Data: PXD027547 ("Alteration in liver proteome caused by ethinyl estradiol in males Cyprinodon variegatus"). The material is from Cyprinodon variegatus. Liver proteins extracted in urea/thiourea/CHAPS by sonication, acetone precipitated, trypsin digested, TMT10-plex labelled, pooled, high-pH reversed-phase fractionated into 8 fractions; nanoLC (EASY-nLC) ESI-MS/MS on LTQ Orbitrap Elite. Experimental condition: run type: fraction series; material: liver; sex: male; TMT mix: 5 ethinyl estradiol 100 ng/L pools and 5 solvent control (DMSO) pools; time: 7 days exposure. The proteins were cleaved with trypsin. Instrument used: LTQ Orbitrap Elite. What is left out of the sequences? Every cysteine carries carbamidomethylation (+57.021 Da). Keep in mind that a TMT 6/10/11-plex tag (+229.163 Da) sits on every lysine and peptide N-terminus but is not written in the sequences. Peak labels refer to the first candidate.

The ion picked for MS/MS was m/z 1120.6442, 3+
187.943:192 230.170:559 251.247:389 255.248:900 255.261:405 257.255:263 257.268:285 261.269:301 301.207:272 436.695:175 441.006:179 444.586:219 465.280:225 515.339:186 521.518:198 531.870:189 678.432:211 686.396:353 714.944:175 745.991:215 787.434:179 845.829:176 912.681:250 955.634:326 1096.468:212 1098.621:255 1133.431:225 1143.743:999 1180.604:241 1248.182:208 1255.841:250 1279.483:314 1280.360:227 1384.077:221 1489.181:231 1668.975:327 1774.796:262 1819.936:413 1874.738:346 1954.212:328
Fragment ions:
mz,ion
686.396,y6+
787.434,y7+ +T
301.207,b1+ +A
515.339,b3+ +TL
1143.743,b7+
714.944,b10++ +PST
230.170,tag ion
Proposed sequence: ATLASLKPSTLPSVCLGGFTITPPAVFR (confidence 60%)
Neutral mass: 3358.911 Da